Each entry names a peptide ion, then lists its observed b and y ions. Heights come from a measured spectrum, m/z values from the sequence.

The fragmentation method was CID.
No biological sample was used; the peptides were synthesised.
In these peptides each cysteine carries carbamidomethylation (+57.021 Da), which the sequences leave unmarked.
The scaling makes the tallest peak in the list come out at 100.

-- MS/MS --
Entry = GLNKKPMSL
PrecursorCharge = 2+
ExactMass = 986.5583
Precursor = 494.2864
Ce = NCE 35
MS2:
171.113(11) [b2]
207.129(1) [b4^2]
219.134(20) [y2]
271.176(1) [b5^2]
285.156(7) [b3]
288.165(1) [y5^2]
319.703(1) [b6^2]
350.174(2) [y3]
385.223(4) [b7^2]
409.234(100) [y7^2]
413.251(7) [b4]
428.739(28) [b8^2]
447.227(38) [y4]
465.776(12) [y8^2]
541.346(17) [b5]
575.322(46) [y5]
638.398(3) [b6]
703.417(28) [y6]
769.439(17) [b7]
817.460(35) [y7]
856.471(4) [b8]

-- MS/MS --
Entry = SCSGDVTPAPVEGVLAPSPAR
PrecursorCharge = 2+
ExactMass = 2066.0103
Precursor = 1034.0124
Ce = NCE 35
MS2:
335.102(1) [b3]
343.209(2) [y3]
392.123(1) [b4]
430.241(1) [y4]
507.150(4) [b5]
527.294(32) [y5]
548.311(1) [y11^2]
598.331(24) [y6]
606.219(6) [b6]
632.356(1) [y13^2]
680.883(2) [y14^2]
707.266(15) [b7]
711.415(13) [y7]
731.407(3) [y15^2]
804.319(1) [b8]
810.483(2) [y8]
838.454(1) [y17^2]
867.505(11) [y9]
875.356(12) [b9]
910.481(4) [y19^2]
972.409(3) [b10]
990.496(4) [y20^2]
996.547(8) [y10]
1071.478(3) [b11]
1095.616(1) [y11]
1192.668(32) [y12]
1200.520(4) [b12]
1257.542(1) [b13]
1263.706(4) [y13]
1356.610(6) [b14]
1360.758(100) [y14]
1461.806(37) [y15]
1469.694(13) [b15]
1540.731(20) [b16]
1560.874(4) [y16]
1637.784(1) [b17]
1675.901(1) [y17]
1724.816(2) [b18]
1732.923(1) [y18]
1819.955(1) [y19]
1821.869(1) [b19]
1892.906(1) [b20]

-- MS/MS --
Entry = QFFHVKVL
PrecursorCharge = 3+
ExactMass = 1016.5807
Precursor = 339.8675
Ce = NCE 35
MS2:
132.102(9) [y1]
180.136(1) [y3^2]
229.670(3) [y4^2]
231.170(32) [y2]
276.134(2) [b2]
280.634(5) [b4^2]
298.200(38) [y5^2]
330.169(1) [b5^2]
359.265(8) [y3]
371.734(100) [y6^2]
394.216(1) [b6^2]
423.203(1) [b3]
443.750(67) [b7^2]
445.268(18) [y7^2]
458.334(18) [y4]
560.262(1) [b4]
595.393(1) [y5]
659.330(1) [b5]
742.461(1) [y6]

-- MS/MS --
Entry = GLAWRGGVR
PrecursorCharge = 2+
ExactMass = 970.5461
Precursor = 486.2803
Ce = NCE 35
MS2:
171.113(20) [b2]
175.119(5) [y1]
242.150(1) [b3]
272.669(1) [y5^2]
274.187(1) [y2]
292.669(1) [b5^2]
331.209(1) [y3]
349.690(1) [b7^2]
365.709(1) [y6^2]
388.230(6) [y4]
401.228(100) [y7^2]
428.229(1) [b4]
457.770(2) [y8^2]
544.331(1) [y5]
584.330(2) [b5]
641.352(1) [b6]
698.373(1) [b7]
730.411(1) [y6]
797.442(11) [b8]
801.448(6) [y7]
914.532(1) [y8]

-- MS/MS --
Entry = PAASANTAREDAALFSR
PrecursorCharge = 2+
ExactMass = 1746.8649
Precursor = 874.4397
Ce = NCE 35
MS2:
262.151(2) [y2]
327.166(1) [b4]
398.203(1) [b5]
409.219(5) [y3]
454.727(1) [y8^2]
485.241(1) [b10^2]
512.246(1) [b6]
522.303(4) [y4]
532.778(1) [y9^2]
542.755(3) [b11^2]
568.296(1) [y10^2]
578.273(4) [b12^2]
593.341(5) [y5]
613.792(7) [b13^2]
618.820(2) [y11^2]
664.378(100) [y6]
670.334(2) [b14^2]
675.842(1) [y12^2]
684.331(1) [b8]
711.360(3) [y13^2]
743.868(1) [b15^2]
754.876(1) [y14^2]
779.405(13) [y7]
787.384(1) [b16^2]
790.395(4) [y15^2]
825.913(3) [y16^2]
840.432(4) [b9]
908.447(8) [y8]
969.475(8) [b10]
1064.548(1) [y9]
1084.502(100) [b11]
1135.585(1) [y10]
1155.539(5) [b12]
1226.576(7) [b13]
1236.633(1) [y11]
1339.660(11) [b14]
1350.676(1) [y12]
1421.713(1) [y13]
1486.729(4) [b15]
1508.745(1) [y14]
1573.760(4) [b16]
1579.782(1) [y15]

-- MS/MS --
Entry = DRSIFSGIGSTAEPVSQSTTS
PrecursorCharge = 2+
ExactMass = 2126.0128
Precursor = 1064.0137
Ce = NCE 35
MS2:
359.167(2) [b3]
395.177(1) [y4]
472.251(3) [b4]
510.759(1) [b10^2]
523.236(2) [y5]
561.283(1) [b11^2]
610.268(8) [y6]
619.320(8) [b5]
661.323(1) [b13^2]
706.352(6) [b6]
709.336(1) [y7]
709.849(1) [b14^2]
759.383(1) [b15^2]
763.373(4) [b7]
802.899(1) [b16^2]
806.389(64) [y8]
866.929(4) [b17^2]
876.457(35) [b8]
910.445(6) [b18^2]
933.479(9) [b9]
935.432(14) [y9]
960.969(7) [b19^2]
1006.469(19) [y10]
1006.500(19) [y20^2]
1011.492(14) [b20^2]
1020.511(10) [b10]
1107.516(4) [y11]
1121.559(10) [b11]
1192.596(21) [b12]
1194.548(4) [y12]
1251.570(24) [y13]
1321.638(100) [b13]
1364.654(2) [y14]
1418.691(1) [b14]
1421.675(5) [y15]
1508.708(5) [y16]
1517.759(26) [b15]
1604.792(5) [b16]
1655.776(4) [y17]
1732.850(6) [b17]
1768.860(1) [y18]
1819.882(1) [b18]
1855.892(1) [y19]

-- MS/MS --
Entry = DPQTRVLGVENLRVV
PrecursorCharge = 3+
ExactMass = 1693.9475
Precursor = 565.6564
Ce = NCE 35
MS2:
187.132(1) [y3^2]
213.087(5) [b2]
217.155(10) [y2]
299.651(7) [b5^2]
300.695(4) [y5^2]
341.146(6) [b3]
349.185(16) [b6^2]
365.216(8) [y6^2]
373.256(37) [y3]
405.727(3) [b7^2]
414.751(13) [y7^2]
434.238(23) [b8^2]
442.193(8) [b4]
443.261(12) [y8^2]
486.340(27) [y4]
548.293(63) [b10^2]
549.338(44) [y10^2]
598.294(14) [b5]
600.383(89) [y5]
605.315(25) [b11^2]
627.388(24) [y11^2]
661.857(35) [b12^2]
677.912(65) [y12^2]
697.363(30) [b6]
729.425(100) [y6]
739.907(81) [b13^2]
741.941(55) [y13^2]
789.442(94) [b14^2]
790.468(39) [y14^2]
810.447(30) [b7]
828.494(9) [y7]
867.468(27) [b8]
885.515(64) [y8]
966.537(17) [b9]
998.599(6) [y9]
1095.579(3) [b10]
1097.668(2) [y10]
1209.622(1) [b11]

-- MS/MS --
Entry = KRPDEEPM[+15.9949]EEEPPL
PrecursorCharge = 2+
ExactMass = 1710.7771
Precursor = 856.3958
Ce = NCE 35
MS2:
285.203(4) [b2]
326.207(58) [y3]
382.256(1) [b3]
455.250(2) [y4]
497.283(17) [b4]
500.232(1) [b8^2]
564.753(1) [b9^2]
584.293(1) [y5]
626.326(7) [b5]
629.274(2) [b10^2]
693.796(9) [b11^2]
713.335(1) [y6]
742.322(29) [b12^2]
755.368(27) [b6]
790.849(6) [b13^2]
792.348(4) [y13^2]
860.371(1) [y7]
957.423(16) [y8]
999.456(3) [b8]
1086.466(3) [y9]
1128.499(5) [b9]
1215.509(7) [y10]
1257.542(14) [b10]
1386.584(100) [b11]
1427.588(7) [y12]
1483.637(2) [b12]
1583.689(1) [y13]